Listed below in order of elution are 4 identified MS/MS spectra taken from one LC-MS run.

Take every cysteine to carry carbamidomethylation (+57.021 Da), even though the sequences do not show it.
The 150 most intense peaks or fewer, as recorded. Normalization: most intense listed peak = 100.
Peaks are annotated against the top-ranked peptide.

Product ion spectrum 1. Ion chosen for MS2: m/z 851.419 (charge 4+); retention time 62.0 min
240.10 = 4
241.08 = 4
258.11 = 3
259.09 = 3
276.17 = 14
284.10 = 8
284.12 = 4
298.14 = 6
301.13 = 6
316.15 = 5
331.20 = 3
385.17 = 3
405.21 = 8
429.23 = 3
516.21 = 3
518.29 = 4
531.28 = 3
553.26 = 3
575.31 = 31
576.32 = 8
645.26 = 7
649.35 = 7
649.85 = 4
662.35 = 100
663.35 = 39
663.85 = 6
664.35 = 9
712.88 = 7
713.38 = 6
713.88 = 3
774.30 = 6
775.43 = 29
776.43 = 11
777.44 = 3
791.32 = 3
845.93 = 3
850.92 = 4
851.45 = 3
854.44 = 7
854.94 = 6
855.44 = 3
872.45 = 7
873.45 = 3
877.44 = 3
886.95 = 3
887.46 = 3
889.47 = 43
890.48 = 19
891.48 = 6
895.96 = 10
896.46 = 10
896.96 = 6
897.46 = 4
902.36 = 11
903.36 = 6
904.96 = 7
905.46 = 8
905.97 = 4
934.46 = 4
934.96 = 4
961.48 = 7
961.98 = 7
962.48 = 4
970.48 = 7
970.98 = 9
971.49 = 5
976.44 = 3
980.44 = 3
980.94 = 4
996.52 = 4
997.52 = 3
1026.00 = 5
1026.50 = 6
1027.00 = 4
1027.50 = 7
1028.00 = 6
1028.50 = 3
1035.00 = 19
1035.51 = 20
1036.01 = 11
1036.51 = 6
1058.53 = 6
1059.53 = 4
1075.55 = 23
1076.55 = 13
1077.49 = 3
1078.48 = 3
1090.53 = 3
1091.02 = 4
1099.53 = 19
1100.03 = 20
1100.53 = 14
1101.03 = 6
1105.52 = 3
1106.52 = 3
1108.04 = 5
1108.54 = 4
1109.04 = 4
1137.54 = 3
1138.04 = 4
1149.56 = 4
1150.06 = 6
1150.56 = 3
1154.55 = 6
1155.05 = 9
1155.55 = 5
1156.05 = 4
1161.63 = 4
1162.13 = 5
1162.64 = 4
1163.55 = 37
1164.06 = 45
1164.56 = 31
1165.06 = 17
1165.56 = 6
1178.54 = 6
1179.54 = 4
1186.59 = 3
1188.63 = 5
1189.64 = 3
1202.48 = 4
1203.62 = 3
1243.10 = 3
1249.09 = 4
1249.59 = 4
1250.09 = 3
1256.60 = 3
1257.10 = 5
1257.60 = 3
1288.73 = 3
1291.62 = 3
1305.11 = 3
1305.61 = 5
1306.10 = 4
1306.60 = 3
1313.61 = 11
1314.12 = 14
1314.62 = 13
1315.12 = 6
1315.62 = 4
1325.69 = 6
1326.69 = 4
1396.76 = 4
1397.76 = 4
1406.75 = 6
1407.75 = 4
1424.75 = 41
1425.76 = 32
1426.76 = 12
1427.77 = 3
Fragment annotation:
- 276.17: y2 +TR
- 405.21: y3 +E
- 518.29: y4 +L
- 575.31: y5 +G
- 662.35: y6 +S
- 775.43: y7 +I
- 889.47: y8 +N
- 1075.55: y9 +W
- 1203.62: y10 +Q
- 316.15: b3 +ESV
- 429.23: b4 +L
- 1188.63: b10
- 1325.69: b11 +H
- 1424.75: b12 +V
- 712.88: b12^2+
- 854.44: b15^2+ +PAD
- 904.96: b16^2+ +T
- 970.48: b17^2+ +M
- 1035.00: b18^2+ +E
- 1099.53: b19^2+ +E
- 1163.55: b20^2+ +Q
- 1256.60: b21^2+ +W
- 1313.61: b22^2+ +N
- 872.45: y8-NH3
- 1058.53: y9-NH3
- 1186.59: y10-NH3
- 980.44: y17-NH3^2+
- 298.14: b3-H2O
- 1406.75: b12-H2O
- 845.93: b15-NH3^2+
- 895.96: b16-H2O^2+
- 961.48: b17-H2O^2+
- 1026.00: b18-H2O^2+
- 1090.53: b19-H2O^2+
- 1154.55: b20-H2O^2+
- 1305.11: b22-NH3^2+
- 1396.76: a12
- 850.92: prec^4+
- 240.10: int(EQ-H2O)
- 241.08: int(EE-H2O)
- 258.11: int(EQ)
- 259.09: int(EE)
- 284.12: int(PAD)
- 301.13: int(WN)
- 385.17: int(PADT)
- 516.21: int(PADTM)
- 645.26: int(PADTME)
- 576.32: y5 isotope
- 663.35: y6 isotope
- 664.35: y6 2nd isotope
- 713.38: b12^2+ isotope
- 713.88: b12^2+ 2nd isotope
- 776.43: y7 isotope
- 777.44: y7 2nd isotope
- 854.94: b15^2+ isotope
- 855.44: b15^2+ 2nd isotope
- 873.45: y8-NH3 isotope
- 890.48: y8 isotope
- 891.48: y8 2nd isotope
- 896.46: b16-H2O^2+ isotope
- 896.96: b16-H2O^2+ 2nd isotope
- 897.46: b16-H2O^2+ 3rd isotope
- 905.46: b16^2+ isotope
- 905.97: b16^2+ 2nd isotope
- 961.98: b17-H2O^2+ isotope
- 962.48: b17-H2O^2+ 2nd isotope
- 970.98: b17^2+ isotope
- 971.49: b17^2+ 2nd isotope
- 980.94: y17-NH3^2+ isotope
- 1026.50: b18-H2O^2+ isotope
- 1027.00: b18-H2O^2+ 2nd isotope
- 1027.50: b18-H2O^2+ 3rd isotope
- 1035.51: b18^2+ isotope
- 1036.01: b18^2+ 2nd isotope
- 1036.51: b18^2+ 3rd isotope
- 1059.53: y9-NH3 isotope
- 1076.55: y9 isotope
- 1091.02: b19-H2O^2+ isotope
- 1100.03: b19^2+ isotope
- 1100.53: b19^2+ 2nd isotope
- 1101.03: b19^2+ 3rd isotope
- 1155.05: b20-H2O^2+ isotope
- 1155.55: b20-H2O^2+ 2nd isotope
- 1156.05: b20-H2O^2+ 3rd isotope
- 1164.06: b20^2+ isotope
- 1164.56: b20^2+ 2nd isotope
- 1165.06: b20^2+ 3rd isotope
- 1189.64: b10 isotope
- 1257.10: b21^2+ isotope
- 1257.60: b21^2+ 2nd isotope
- 1305.61: b22-NH3^2+ isotope
- 1306.10: b22-NH3^2+ 2nd isotope
- 1306.60: b22-NH3^2+ 3rd isotope
- 1314.12: b22^2+ isotope
- 1314.62: b22^2+ 2nd isotope
- 1315.12: b22^2+ 3rd isotope
- 1326.69: b11 isotope
- 1397.76: a12 isotope
- 1407.75: b12-H2O isotope
- 1425.76: b12 isotope
- 1426.76: b12 2nd isotope
- 1427.77: b12 3rd isotope
First choice: ESVLVELFRDHVPADTMEEQWNISGLETR selected as M+2
Confidence: 0.99
Matched intensity: 84%; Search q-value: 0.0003; Species: Cupriavidus necator

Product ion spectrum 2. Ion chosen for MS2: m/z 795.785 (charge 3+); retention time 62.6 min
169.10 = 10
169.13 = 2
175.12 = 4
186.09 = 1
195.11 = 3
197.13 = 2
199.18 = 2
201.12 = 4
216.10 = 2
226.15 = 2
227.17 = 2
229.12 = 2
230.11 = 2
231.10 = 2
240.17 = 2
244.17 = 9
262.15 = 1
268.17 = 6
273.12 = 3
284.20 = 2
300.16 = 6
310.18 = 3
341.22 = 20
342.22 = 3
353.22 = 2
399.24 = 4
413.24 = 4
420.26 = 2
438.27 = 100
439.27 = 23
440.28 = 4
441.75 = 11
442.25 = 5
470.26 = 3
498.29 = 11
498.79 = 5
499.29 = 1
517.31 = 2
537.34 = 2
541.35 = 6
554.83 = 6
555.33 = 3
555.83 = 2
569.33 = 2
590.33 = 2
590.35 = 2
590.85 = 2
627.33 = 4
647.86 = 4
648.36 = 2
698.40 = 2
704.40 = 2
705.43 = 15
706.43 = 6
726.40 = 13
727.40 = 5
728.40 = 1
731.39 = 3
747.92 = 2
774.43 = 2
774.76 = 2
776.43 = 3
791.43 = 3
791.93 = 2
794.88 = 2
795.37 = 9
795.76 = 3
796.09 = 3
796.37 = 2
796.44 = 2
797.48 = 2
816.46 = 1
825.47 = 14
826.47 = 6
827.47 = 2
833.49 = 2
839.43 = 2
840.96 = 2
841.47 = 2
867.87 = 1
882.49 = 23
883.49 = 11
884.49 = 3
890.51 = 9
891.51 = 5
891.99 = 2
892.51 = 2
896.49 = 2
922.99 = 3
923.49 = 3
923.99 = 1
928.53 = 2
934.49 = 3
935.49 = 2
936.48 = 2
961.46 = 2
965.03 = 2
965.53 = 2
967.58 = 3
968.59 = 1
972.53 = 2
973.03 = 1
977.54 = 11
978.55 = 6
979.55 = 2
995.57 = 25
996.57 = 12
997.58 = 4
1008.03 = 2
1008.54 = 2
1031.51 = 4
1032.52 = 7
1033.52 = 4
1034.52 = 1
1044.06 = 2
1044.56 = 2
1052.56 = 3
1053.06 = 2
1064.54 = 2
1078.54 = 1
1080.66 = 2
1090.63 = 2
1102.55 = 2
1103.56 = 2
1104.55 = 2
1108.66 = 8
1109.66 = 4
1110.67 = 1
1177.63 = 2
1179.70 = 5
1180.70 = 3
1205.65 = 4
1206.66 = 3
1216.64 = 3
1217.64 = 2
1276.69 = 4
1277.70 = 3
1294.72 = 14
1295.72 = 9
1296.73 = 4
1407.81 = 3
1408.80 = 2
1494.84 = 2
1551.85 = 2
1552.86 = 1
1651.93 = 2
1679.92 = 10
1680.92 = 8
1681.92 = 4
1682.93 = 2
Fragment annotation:
- 244.17: y2 +PK
- 341.22: y3 +P
- 438.27: y4 +P
- 537.34: y5 +V
- 705.43: y7 +PA
- 353.22: y7^2+
- 833.49: y8 +Q
- 890.51: y9 +G
- 977.54: y10 +S
- 1090.63: y11 +L
- 1205.65: y12 +D
- 1276.69: y13 +A
- 399.24: b3 +REL
- 627.33: b5 +PM
- 726.40: b6 +V
- 825.47: b7 +V
- 413.24: b7^2+
- 882.49: b8 +G
- 441.75: b8^2+
- 995.57: b9 +L
- 498.29: b9^2+
- 1108.66: b10 +L
- 554.83: b10^2+
- 1179.70: b11 +A
- 590.35: b11^2+
- 1294.72: b12 +D
- 647.86: b12^2+
- 1407.81: b13 +L
- 704.40: b13^2+
- 1494.84: b14 +S
- 747.92: b14^2+
- 1551.85: b15 +G
- 776.43: b15^2+
- 1679.92: b16 +Q
- 226.15: y2-H2O
- 420.26: y4-H2O
- 816.46: y8-NH3
- 965.03: b19-H2O^2+
- 698.40: a6
- 967.58: a9
- 1080.66: a10
- 1651.93: a16
- 169.10: int(PA)
- 169.13: int(VP-CO)
- 186.09: int(GQ)
- 195.11: int(PP)
- 197.13: int(VP)
- 199.18: int(LL-CO)
- 201.12: int(LS)
- 227.17: int(LL)
- 229.12: int(DL)
- 268.17: int(PAV)
- 273.12: int(SGQ)
- 284.20: int(GLL)
- 300.16: int(LAD)
- 342.22: y3 isotope
- 439.27: y4 isotope
- 440.28: y4 2nd isotope
- 442.25: b8^2+ isotope
- 498.79: b9^2+ isotope
- 499.29: b9^2+ 2nd isotope
- 555.33: b10^2+ isotope
- 555.83: b10^2+ 2nd isotope
- 590.85: b11^2+ isotope
- 648.36: b12^2+ isotope
- 706.43: y7 isotope
- 727.40: b6 isotope
- 728.40: b6 2nd isotope
- 826.47: b7 isotope
- 827.47: b7 2nd isotope
- 883.49: b8 isotope
- 884.49: b8 2nd isotope
- 891.51: y9 isotope
- 965.53: b19-H2O^2+ isotope
- 968.59: a9 isotope
- 978.55: y10 isotope
- 979.55: y10 2nd isotope
- 996.57: b9 isotope
- 997.58: b9 2nd isotope
- 1109.66: b10 isotope
- 1110.67: b10 2nd isotope
- 1180.70: b11 isotope
- 1206.66: y12 isotope
- 1277.70: y13 isotope
- 1295.72: b12 isotope
- 1296.73: b12 2nd isotope
- 1408.80: b13 isotope
- 1552.86: b15 isotope
- 1680.92: b16 isotope
- 1681.92: b16 2nd isotope
- 1682.93: b16 3rd isotope
First choice: RELPMVVGLLADLSGQPAVPPPK selected as M+1
Confidence: 0.99
Matched intensity: 79%; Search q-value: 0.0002; Species: Cupriavidus necator

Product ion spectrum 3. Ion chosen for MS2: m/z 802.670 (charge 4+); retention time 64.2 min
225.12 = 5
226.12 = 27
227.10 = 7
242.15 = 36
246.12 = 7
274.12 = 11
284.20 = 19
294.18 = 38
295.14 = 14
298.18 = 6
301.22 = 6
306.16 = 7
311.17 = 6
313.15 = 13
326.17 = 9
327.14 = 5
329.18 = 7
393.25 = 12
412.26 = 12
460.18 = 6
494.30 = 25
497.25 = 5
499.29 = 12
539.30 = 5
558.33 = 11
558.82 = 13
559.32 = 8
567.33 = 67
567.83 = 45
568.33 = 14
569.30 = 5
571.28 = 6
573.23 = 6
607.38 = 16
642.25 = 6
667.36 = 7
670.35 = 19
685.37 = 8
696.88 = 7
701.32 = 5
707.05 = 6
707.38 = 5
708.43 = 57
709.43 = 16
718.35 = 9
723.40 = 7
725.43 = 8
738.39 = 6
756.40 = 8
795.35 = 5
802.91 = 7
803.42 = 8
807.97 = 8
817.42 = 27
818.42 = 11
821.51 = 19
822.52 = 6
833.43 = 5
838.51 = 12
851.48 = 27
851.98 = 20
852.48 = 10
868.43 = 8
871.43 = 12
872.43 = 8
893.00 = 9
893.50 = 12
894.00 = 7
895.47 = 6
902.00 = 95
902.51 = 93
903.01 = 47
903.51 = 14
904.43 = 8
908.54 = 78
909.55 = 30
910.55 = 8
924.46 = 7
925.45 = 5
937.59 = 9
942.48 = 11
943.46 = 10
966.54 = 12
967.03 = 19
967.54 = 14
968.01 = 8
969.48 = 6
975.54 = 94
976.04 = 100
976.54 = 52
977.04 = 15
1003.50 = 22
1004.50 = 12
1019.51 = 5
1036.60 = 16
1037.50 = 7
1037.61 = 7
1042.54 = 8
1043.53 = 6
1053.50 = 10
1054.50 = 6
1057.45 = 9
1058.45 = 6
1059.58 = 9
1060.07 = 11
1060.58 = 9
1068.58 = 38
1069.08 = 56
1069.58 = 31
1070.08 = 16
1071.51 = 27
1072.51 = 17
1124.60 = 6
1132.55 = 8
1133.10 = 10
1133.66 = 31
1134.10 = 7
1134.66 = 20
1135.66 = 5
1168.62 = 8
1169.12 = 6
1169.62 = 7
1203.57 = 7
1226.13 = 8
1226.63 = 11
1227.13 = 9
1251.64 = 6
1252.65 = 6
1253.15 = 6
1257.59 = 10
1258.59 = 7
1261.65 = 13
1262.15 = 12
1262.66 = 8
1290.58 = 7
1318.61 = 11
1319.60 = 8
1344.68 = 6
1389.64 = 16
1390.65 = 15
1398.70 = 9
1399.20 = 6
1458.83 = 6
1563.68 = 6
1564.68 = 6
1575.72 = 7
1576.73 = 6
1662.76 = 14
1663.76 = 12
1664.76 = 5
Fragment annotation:
- 294.18: y2 +FK
- 393.25: y3 +V
- 494.30: y4 +T
- 607.38: y5 +I
- 708.43: y6 +T
- 821.51: y7 +L
- 908.54: y8 +S
- 1036.60: y9 +Q
- 1133.66: y10 +P
- 567.33: y10^2+
- 1458.83: y13 +PEV
- 807.97: y14^2+ +R
- 851.48: y15^2+ +S
- 902.00: y16^2+ +T
- 975.54: y17^2+ +F
- 1068.58: y18^2+ +W
- 1133.10: y19^2+ +E
- 1168.62: y20^2+ +A
- 1226.13: y21^2+ +D
- 1261.65: y22^2+ +A
- 284.20: b3 +AVL
- 412.26: b4 +Q
- 499.29: b5 +S
- 685.37: b6 +W
- 756.40: b7 +A
- 871.43: b8 +D
- 942.48: b9 +A
- 1071.51: b10 +E
- 1257.59: b11 +W
- 1037.50: b18^2+
- 558.33: y10-H2O^2+
- 558.82: y10-NH3^2+
- 893.00: y16-H2O^2+
- 893.50: y16-NH3^2+
- 966.54: y17-H2O^2+
- 967.03: y17-NH3^2+
- 1059.58: y18-H2O^2+
- 1252.65: y22-H2O^2+
- 667.36: b6-H2O
- 738.39: b7-H2O
- 924.46: b9-H2O
- 925.45: b9-NH3
- 1053.50: b10-H2O
- 1575.72: b14-NH3
- 1398.70: b25-H2O^2+
- 226.12: int(PQ)
- 227.10: int(PE)
- 242.15: int(LQ)
- 246.12: int(SW-CO)
- 274.12: int(SW)
- 295.14: int(PQS-H2O)
- 311.17: int(LQS-H2O)
- 313.15: int(PQS)
- 326.17: int(PEV)
- 329.18: int(LQS)
- 460.18: int(SWAD)
- 559.32: y10-NH3^2+ isotope
- 567.83: y10^2+ isotope
- 568.33: y10^2+ 2nd isotope
- 709.43: y6 isotope
- 822.52: y7 isotope
- 851.98: y15^2+ isotope
- 852.48: y15^2+ 2nd isotope
- 872.43: b8 isotope
- 894.00: y16-NH3^2+ isotope
- 902.51: y16^2+ isotope
- 903.01: y16^2+ 2nd isotope
- 903.51: y16^2+ 3rd isotope
- 909.55: y8 isotope
- 910.55: y8 2nd isotope
- 967.54: y17-NH3^2+ isotope
- 976.04: y17^2+ isotope
- 976.54: y17^2+ 2nd isotope
- 977.04: y17^2+ 3rd isotope
- 1037.61: y9 isotope
- 1054.50: b10-H2O isotope
- 1060.07: y18-H2O^2+ isotope
- 1060.58: y18-H2O^2+ 2nd isotope
- 1069.08: y18^2+ isotope
- 1069.58: y18^2+ 2nd isotope
- 1070.08: y18^2+ 3rd isotope
- 1072.51: b10 isotope
- 1134.66: y10 isotope
- 1135.66: y10 2nd isotope
- 1169.12: y20^2+ isotope
- 1169.62: y20^2+ 2nd isotope
- 1226.63: y21^2+ isotope
- 1227.13: y21^2+ 2nd isotope
- 1253.15: y22-H2O^2+ isotope
- 1258.59: b11 isotope
- 1262.15: y22^2+ isotope
- 1262.66: y22^2+ 2nd isotope
- 1399.20: b25-H2O^2+ isotope
- 1576.73: b14-NH3 isotope
First choice: AVLQSWADAEWFTSRPEVPQSLTITVFK selected as M+1
Confidence: 0.99
Matched intensity: 80%; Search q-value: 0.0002; Species: Cupriavidus necator

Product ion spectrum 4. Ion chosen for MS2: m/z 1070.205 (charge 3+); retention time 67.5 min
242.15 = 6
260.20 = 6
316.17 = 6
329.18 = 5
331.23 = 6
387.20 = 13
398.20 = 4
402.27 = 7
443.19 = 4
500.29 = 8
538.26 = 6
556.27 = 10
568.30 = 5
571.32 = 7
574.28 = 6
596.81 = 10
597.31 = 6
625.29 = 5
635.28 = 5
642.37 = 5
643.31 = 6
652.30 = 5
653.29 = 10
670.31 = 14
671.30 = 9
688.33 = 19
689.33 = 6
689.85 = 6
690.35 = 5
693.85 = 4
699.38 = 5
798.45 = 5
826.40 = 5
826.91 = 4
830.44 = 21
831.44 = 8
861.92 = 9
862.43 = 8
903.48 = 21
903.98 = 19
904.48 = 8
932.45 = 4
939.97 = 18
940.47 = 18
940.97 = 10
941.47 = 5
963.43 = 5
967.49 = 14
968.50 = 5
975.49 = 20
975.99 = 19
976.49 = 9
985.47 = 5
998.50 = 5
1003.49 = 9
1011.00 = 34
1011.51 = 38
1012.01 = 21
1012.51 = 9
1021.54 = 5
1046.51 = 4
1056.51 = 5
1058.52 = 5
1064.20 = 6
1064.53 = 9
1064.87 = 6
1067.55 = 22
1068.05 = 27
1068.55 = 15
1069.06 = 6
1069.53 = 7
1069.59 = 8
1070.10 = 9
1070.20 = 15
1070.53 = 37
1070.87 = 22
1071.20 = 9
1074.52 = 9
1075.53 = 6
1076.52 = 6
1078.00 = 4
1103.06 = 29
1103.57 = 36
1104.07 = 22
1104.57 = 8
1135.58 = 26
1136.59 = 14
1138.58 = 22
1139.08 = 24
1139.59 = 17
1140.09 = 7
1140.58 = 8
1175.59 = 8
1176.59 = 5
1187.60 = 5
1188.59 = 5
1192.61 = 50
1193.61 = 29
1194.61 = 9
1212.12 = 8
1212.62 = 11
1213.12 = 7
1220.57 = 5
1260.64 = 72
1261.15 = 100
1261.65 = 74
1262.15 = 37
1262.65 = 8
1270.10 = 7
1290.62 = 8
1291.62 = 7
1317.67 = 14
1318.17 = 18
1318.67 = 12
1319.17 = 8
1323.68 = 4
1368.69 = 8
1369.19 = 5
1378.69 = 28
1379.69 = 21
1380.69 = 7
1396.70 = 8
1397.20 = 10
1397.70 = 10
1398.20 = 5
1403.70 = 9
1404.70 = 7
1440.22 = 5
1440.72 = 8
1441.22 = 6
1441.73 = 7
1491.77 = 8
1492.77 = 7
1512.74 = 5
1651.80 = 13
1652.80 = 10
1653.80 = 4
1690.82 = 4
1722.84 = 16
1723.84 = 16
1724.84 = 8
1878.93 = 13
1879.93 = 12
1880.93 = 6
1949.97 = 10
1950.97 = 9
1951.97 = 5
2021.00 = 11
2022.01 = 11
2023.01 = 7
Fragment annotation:
- 260.20: y2 +LK
- 331.23: y3 +A
- 402.27: y4 +A
- 830.44: y9
- 967.49: y10 +H
- 1135.58: y12 +PA
- 568.30: y12^2+
- 1192.61: y13 +G
- 596.81: y13^2+
- 1378.69: y14 +W
- 689.85: y14^2+
- 1491.77: y15 +L
- 1651.80: y16 +C
- 826.40: y16^2+
- 1722.84: y17 +A
- 861.92: y17^2+
- 1878.93: y19 +GV
- 939.97: y19^2+
- 1949.97: y20 +A
- 975.49: y20^2+
- 2021.00: y21 +A
- 1011.00: y21^2+
- 1067.55: y22^2+ +I
- 1103.06: y23^2+ +A
- 1138.58: y24^2+ +A
- 1212.12: y25^2+ +F
- 1260.64: y26^2+ +P
- 1317.67: y27^2+ +N
- 1396.70: y29^2+ +GT
- 1440.22: y30^2+ +S
- 242.15: b3 +LAG
- 329.18: b4 +S
- 574.28: b7 +SGT
- 688.33: b8 +N
- 932.45: b10 +PF
- 1003.49: b11 +A
- 1074.52: b12 +A
- 1187.60: b13 +I
- 398.20: b5-H2O
- 556.27: b7-H2O
- 670.31: b8-H2O
- 671.30: b8-NH3
- 985.47: b11-H2O
- 1056.51: b12-H2O
- 1368.69: b16-H2O
- 1064.20: prec-NH3^3+
- 316.17: int(PFA)
- 387.20: int(PFAA)
- 500.29: int(PFAAI)
- 571.32: int(PFAAIA)
- 597.31: y13^2+ isotope
- 689.33: b8 isotope
- 690.35: y14^2+ isotope
- 826.91: y16^2+ isotope
- 831.44: y9 isotope
- 862.43: y17^2+ isotope
- 940.47: y19^2+ isotope
- 940.97: y19^2+ 2nd isotope
- 941.47: y19^2+ 3rd isotope
- 968.50: y10 isotope
- 975.99: y20^2+ isotope
- 976.49: y20^2+ 2nd isotope
- 1011.51: y21^2+ isotope
- 1012.01: y21^2+ 2nd isotope
- 1012.51: y21^2+ 3rd isotope
- 1064.53: prec-NH3^3+ isotope
- 1064.87: prec-NH3^3+ 2nd isotope
- 1068.05: y22^2+ isotope
- 1068.55: y22^2+ 2nd isotope
- 1069.06: y22^2+ 3rd isotope
- 1075.53: b12 isotope
- 1076.52: b12 2nd isotope
- 1103.57: y23^2+ isotope
- 1104.07: y23^2+ 2nd isotope
- 1104.57: y23^2+ 3rd isotope
- 1136.59: y12 isotope
- 1139.08: y24^2+ isotope
- 1139.59: y24^2+ 2nd isotope
- 1140.09: y24^2+ 3rd isotope
- 1188.59: b13 isotope
- 1193.61: y13 isotope
- 1194.61: y13 2nd isotope
- 1212.62: y25^2+ isotope
- 1213.12: y25^2+ 2nd isotope
- 1261.15: y26^2+ isotope
- 1261.65: y26^2+ 2nd isotope
- 1262.15: y26^2+ 3rd isotope
- 1318.17: y27^2+ isotope
- 1318.67: y27^2+ 2nd isotope
- 1319.17: y27^2+ 3rd isotope
- 1379.69: y14 isotope
- 1380.69: y14 2nd isotope
- 1397.20: y29^2+ isotope
- 1397.70: y29^2+ 2nd isotope
- 1398.20: y29^2+ 3rd isotope
- 1440.72: y30^2+ isotope
- 1441.22: y30^2+ 2nd isotope
- 1441.73: y30^2+ 3rd isotope
- 1492.77: y15 isotope
- 1652.80: y16 isotope
- 1653.80: y16 2nd isotope
- 1723.84: y17 isotope
- 1724.84: y17 2nd isotope
- 1879.93: y19 isotope
- 1880.93: y19 2nd isotope
- 1950.97: y20 isotope
- 1951.97: y20 2nd isotope
- 2022.01: y21 isotope
- 2023.01: y21 2nd isotope
First choice: LAGSSGTNPFAAIAAGVACLWGPAHGGANEAALK selected as M+1
Confidence: 0.99
Matched intensity: 82%; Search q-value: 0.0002; Species: Cupriavidus necator

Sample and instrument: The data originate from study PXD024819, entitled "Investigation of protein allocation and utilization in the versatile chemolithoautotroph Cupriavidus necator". Source organism: Cupriavidus necator H16. The sample: strain: H16 (DSM 428); genome: GCA_000009285.2; material: whole cells; setting: chemostat steady state; medium: minimal medium, ammonium limitation (fructose carbon source); dilution rate: 0.20 per hour. Proteins were cut into peptides with trypsin. MS instrument: Q Exactive HF | fragmentation: HCD.